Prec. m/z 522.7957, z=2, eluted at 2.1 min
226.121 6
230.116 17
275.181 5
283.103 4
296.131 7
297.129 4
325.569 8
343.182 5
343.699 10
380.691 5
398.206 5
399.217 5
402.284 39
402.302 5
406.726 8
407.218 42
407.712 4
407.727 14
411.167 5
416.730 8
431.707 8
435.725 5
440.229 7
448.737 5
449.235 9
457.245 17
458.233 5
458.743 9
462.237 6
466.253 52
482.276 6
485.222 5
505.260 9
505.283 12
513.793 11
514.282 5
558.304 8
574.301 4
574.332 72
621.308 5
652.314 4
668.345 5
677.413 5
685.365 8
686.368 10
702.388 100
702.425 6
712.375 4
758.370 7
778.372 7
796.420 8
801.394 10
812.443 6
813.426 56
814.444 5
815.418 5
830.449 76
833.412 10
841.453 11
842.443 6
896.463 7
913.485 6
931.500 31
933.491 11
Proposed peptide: ITQQGDKVR
Match confidence: 0.99
Theoretical neutral mass: 1043.5724 Da | Intensity explained: 63% | Backbone bonds with an ion: 5 of 8 | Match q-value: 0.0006
What each peak is: y(6) 702.388; y(7) 830.449; y(5) 574.332; y(7)-17 813.426; y(8)^2 466.253; y(7)-17^2 407.218; y(3) 402.284; y(8) 931.500; y(8)-18^2 457.245; TQ internal 230.116; prec-18^2 513.793; y(6)-17 685.365; y(7)-18^2 406.726; y(7)-18 812.443; y(8)-18 913.485; y(6)-17^2 343.182; prec-17^2 514.282

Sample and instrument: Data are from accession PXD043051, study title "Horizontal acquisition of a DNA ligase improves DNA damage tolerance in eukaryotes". The sample was taken from Adineta vaga. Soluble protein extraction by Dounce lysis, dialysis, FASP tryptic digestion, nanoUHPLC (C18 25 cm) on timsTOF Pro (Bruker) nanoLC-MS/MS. Experimental condition: material: whole animal soluble protein extract. The peptides come from proteins digested with trypsin. The instrument was timsTOF Pro.